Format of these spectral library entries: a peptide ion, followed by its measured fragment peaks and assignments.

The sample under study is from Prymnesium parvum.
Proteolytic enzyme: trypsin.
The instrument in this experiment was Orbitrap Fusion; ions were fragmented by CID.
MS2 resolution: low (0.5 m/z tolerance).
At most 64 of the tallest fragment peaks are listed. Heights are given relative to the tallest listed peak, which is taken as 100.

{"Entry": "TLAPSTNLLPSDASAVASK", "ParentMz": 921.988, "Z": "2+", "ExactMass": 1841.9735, "mz_values": [305.2, 321.1, 388.2, 529.2, 560.2, 562.4, 564.4, 591.2, 633.3, 720.1, 729.6, 740.7, 741.3, 754.5, 763.3, 765.2, 775.6, 779.4, 780.5, 781.5, 788.1, 798.5, 800.9, 815.0, 815.4, 835.4, 853.1, 857.5, 872.9, 873.4, 875.5, 876.7, 887.5, 888.7, 892.6, 893.5, 894.5, 895.8, 901.6, 903.4, 903.8, 904.5, 911.5, 912.4, 913.6, 932.5, 933.5, 979.5, 1045.4, 1046.0, 1079.7, 1114.4, 1118.1, 1151.6, 1153.4, 1158.6, 1272.6, 1284.8, 1439.4, 1467.9, 1470.9, 1520.8, 1557.7, 1609.7], "intensity_values": [7, 4, 5, 9, 4, 7, 5, 4, 4, 3, 5, 7, 6, 6, 7, 4, 5, 63, 7, 6, 4, 10, 4, 24, 4, 7, 13, 22, 3, 3, 3, 6, 5, 4, 5, 10, 12, 5, 5, 12, 9, 7, 18, 7, 4, 100, 4, 4, 25, 5, 6, 3, 4, 4, 4, 7, 6, 3, 3, 7, 5, 4, 9, 4], "ion": ["y3", "", "", "", "", "y6", "", "", "y7", "", "", "", "", "", "", "", "", "y16^2+", "", "", "", "b8", "", "y17^2+", "", "y9", "", "", "", "", "", "", "", "", "", "b9-H2O", "b9-NH3", "", "", "", "", "", "b9", "b9 13C", "", "y10", "y10 13C", "", "y11", "", "", "", "", "", "", "y12", "y13", "", "", "", "", "b16-H2O", "y16", "b17"]}
Certainty: firm, 99%

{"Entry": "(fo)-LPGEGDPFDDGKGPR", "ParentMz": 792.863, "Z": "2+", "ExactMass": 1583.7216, "mz_values": [239.1, 256.2, 284.1, 329.2, 341.1, 360.2, 400.2, 410.3, 425.2, 438.2, 456.2, 457.2, 475.3, 494.8, 514.3, 565.1, 569.3, 580.8, 592.1, 629.3, 636.3, 642.2, 660.5, 686.4, 700.3, 713.3, 722.3, 728.5, 738.7, 739.2, 742.9, 744.4, 762.8, 769.4, 769.8, 774.4, 774.8, 775.4, 776.3, 780.7, 783.3, 783.8, 815.1, 815.5, 838.0, 847.3, 891.4, 894.6, 919.5, 928.5, 930.4, 970.4, 971.4, 988.0, 988.5, 989.4, 1000.6, 1076.4, 1085.8, 1086.6, 1103.5, 1115.5, 1160.6, 1346.6], "intensity_values": [3, 3, 8, 10, 5, 4, 3, 3, 6, 4, 62, 3, 7, 27, 25, 2, 3, 7, 3, 29, 3, 3, 2, 2, 3, 9, 37, 2, 2, 3, 3, 12, 2, 3, 2, 6, 6, 2, 2, 4, 8, 14, 4, 4, 2, 3, 6, 2, 2, 2, 11, 4, 2, 2, 100, 5, 3, 2, 2, 2, 6, 3, 27, 3], "ion": ["b2", "", "", "y3", "", "", "", "", "b4", "", "", "", "", "y9^2+", "y5", "", "a6", "y11^2+", "", "y6", "", "", "", "", "", "y14-H2O^2+", "y14^2+", "", "", "", "", "y7", "", "", "", "", "", "", "", "", "", "precursor-H2O^2+", "", "", "", "", "y8", "", "", "", "", "y9-H2O", "", "", "y9", "y9 13C", "", "", "", "", "y10", "", "y11", "y13"]}
Certainty: good, 90%

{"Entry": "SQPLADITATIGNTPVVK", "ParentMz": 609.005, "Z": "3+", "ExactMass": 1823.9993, "mz_values": [181.1, 199.1, 216.1, 217.1, 387.2, 395.2, 405.2, 433.2, 442.3, 443.3, 497.3, 499.9, 500.3, 508.2, 526.3, 531.7, 534.3, 537.4, 546.4, 547.3, 547.8, 548.4, 552.6, 556.2, 556.8, 571.4, 585.3, 591.2, 594.2, 597.3, 600.4, 600.9, 621.4, 629.4, 657.4, 658.5, 672.4, 692.4, 692.9, 693.4, 697.4, 714.5, 715.4, 716.4, 725.5, 772.1, 785.5, 790.9, 791.5, 796.4, 797.0, 797.5, 805.4, 806.1, 827.6, 828.4, 840.4, 841.1, 879.5, 897.5, 906.6, 928.6, 981.6, 999.5], "intensity_values": [6, 7, 81, 9, 7, 7, 10, 8, 47, 23, 6, 9, 6, 14, 6, 7, 6, 7, 9, 48, 64, 10, 10, 20, 20, 32, 14, 8, 7, 6, 32, 6, 12, 8, 23, 11, 29, 34, 23, 16, 11, 100, 70, 7, 7, 17, 21, 9, 8, 19, 84, 60, 16, 96, 15, 16, 53, 13, 14, 7, 8, 11, 7, 7], "ion": ["", "b2-NH3", "b2", "", "", "", "", "", "y4", "", "b5", "b10^2+", "", "", "y5-NH3", "", "", "", "", "b11-H2O^2+", "", "", "", "b11^2+", "", "", "b12^2+", "", "b6-H2O", "", "", "", "", "", "y6", "y6 13C", "", "b14^2+", "", "", "y7-NH3 or a7", "y7", "", "", "b7", "", "", "b16^2+", "", "", "", "", "y16^2+", "", "y8", "", "b17^2+", "", "b9-H2O", "b9", "", "y9", "", "y10"]}
Certainty: firm, 99%